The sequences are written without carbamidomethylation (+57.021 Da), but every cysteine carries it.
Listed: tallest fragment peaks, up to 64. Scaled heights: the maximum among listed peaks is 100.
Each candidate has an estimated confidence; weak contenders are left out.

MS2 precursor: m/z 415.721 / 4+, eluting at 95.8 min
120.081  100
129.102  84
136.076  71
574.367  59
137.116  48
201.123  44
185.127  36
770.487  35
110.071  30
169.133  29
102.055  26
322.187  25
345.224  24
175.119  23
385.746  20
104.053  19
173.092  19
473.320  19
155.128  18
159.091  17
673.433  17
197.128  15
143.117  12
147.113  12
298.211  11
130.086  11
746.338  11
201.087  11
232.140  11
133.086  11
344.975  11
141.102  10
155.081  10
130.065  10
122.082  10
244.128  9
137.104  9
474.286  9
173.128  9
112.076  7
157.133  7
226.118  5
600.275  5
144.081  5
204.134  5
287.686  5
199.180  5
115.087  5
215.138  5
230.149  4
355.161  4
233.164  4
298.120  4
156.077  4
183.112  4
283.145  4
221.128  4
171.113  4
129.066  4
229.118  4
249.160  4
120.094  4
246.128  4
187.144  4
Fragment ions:
ion	m/z
y1 +R	175.119
y2 +G	232.140
y3 +L	345.224
y4 +K	473.320
y5 +T	574.367
y5^2	287.686
y6 +V	673.433
y7 +P	770.487
y7^2	385.746
b2 +AE	201.087
a2	173.092
E immonium	102.055
M immonium	104.053
W immonium	159.091
Best candidate: AEDKEWMPVTKLGR - confident, 99%
Modified residues: none; Monoisotopic mass: 1658.8450 Da; Matched intensity: 28%; Cleavages seen: 8 of 13; Source protein: Small ribosomal subunit protein uS5 (RPS2, P15880); Position in protein: 55-68; Taxon: Homo sapiens; Neutral mass: 1658.855 Da; Residues whose order the peaks leave open: A1-E2, D3-M7

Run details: The biological material was derived from Homo sapiens. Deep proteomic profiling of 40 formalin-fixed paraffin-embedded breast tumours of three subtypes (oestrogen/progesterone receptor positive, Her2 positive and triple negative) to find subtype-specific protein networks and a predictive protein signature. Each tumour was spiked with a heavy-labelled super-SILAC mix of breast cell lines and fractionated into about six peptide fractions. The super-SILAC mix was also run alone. The sample: material: breast tumour tissue (FFPE) spiked with super-SILAC mix. The sample was digested using trypsin. Note that fragmentation was by HCD.